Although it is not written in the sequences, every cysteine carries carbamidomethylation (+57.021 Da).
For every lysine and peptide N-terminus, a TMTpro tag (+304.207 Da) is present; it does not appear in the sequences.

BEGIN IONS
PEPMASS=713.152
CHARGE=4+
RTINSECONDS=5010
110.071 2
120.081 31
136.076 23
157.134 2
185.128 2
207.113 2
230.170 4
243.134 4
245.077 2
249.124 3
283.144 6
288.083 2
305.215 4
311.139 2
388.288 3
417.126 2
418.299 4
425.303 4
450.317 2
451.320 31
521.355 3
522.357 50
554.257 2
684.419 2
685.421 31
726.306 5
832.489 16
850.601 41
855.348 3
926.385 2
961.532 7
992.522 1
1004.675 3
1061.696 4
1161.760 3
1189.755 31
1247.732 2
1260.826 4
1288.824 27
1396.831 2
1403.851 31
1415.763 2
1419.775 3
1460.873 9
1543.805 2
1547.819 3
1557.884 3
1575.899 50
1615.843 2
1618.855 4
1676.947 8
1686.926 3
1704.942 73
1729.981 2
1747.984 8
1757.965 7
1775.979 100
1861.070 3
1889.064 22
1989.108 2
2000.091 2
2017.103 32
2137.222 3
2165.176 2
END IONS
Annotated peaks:
451.320,y1 +K
522.357,y2 +A
685.421,y3 +Y
832.489,y4 +F
961.532,y5 +E
418.299,b1 +L
850.601,b2 +K
1004.675,b4 +PG
1061.696,b5 +G
1189.755,b6 +Q
1288.824,b7 +V
1403.851,b8 +D
1460.873,b9 +G
1575.899,b10 +D
1704.942,b11 +E
1775.979,b12 +A
1889.064,b13 +L
2165.176,b15 +EF
1557.884,b10-H2O
1686.926,b11-H2O
1757.965,b12-H2O
2000.091,b14-H2O
1161.760,a6
1260.826,a7
1676.947,a11
1747.984,a12
1861.070,a13
157.134,internal-AL-CO
185.128,internal-AL
243.134,internal-LE
245.077,internal-DE
283.144,internal-FY-CO
288.083,internal-DGD
311.139,internal-FY
417.126,internal-DGDE
554.257,internal-PGGQVD
120.081,F immonium
136.076,Y immonium
305.215,cleaved tag
Likeliest peptide: LKPGGQVDGDEALEFYAK
Est. probability: 99%
Alternative assignments: none close
Modified residues: only the fixed ones | Elemental formula: C111[13C]21H208N24[15N]6O38 | Calculated monoisotopic mass: 2848.5792 Da | Explained intensity: 87% | Species: Rattus norvegicus | Residues whose order the peaks leave open: P3-G4

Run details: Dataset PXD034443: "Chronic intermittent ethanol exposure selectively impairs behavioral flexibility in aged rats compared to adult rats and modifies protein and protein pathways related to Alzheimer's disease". Sample species: Rattus norvegicus. Proteolysis: trypsin. Instrument | Q Exactive HF.